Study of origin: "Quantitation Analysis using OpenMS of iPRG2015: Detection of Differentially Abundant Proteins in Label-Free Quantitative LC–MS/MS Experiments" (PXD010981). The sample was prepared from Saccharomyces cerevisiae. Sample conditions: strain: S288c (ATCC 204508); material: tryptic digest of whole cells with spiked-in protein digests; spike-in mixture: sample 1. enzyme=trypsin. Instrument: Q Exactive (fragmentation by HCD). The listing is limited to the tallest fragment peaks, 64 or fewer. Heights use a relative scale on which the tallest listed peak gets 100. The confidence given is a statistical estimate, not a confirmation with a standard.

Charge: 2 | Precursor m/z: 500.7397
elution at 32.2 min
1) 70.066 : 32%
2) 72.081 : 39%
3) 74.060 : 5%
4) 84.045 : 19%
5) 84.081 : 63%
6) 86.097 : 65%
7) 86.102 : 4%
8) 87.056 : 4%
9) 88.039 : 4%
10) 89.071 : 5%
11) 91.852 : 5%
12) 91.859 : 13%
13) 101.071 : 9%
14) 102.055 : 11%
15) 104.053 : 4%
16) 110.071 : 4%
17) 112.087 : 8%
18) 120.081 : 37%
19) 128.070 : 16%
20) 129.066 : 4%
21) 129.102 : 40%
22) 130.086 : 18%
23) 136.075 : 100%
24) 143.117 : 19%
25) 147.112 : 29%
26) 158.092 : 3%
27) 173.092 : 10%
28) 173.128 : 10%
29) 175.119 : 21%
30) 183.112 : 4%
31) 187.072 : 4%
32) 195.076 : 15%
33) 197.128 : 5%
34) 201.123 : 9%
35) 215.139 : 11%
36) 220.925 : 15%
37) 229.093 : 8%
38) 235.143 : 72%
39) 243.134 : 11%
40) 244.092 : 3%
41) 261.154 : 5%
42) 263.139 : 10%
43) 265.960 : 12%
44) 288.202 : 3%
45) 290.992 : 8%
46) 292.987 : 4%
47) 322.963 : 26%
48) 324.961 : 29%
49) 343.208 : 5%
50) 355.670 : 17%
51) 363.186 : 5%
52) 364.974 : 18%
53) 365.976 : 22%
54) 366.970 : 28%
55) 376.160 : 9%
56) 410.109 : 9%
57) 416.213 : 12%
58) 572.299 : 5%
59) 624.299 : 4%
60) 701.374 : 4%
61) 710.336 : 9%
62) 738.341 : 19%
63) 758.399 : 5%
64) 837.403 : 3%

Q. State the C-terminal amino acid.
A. Lysine (K)

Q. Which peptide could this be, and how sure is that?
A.
- YVNNFSEK: high, 99%

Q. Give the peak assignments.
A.
m/z 147.112: y1
m/z 363.186: y3
m/z 624.299: y5
m/z 738.341: y6
m/z 837.403: y7
m/z 263.139: b2
m/z 129.102: y1-H2O
m/z 130.086: y1-NH3
m/z 235.143: a2
m/z 376.160: internal NNF
m/z 72.081: immonium V
m/z 84.045: immonium E-H2O
m/z 84.081: immonium K-NH3
m/z 87.056: immonium N
m/z 102.055: immonium E
m/z 120.081: immonium F
m/z 136.075: immonium Y

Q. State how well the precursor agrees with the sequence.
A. The computed m/z is 500.7404; the error is therefore -1.3 ppm.

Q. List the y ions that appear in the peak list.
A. y1, y3, y5, y6 and y7.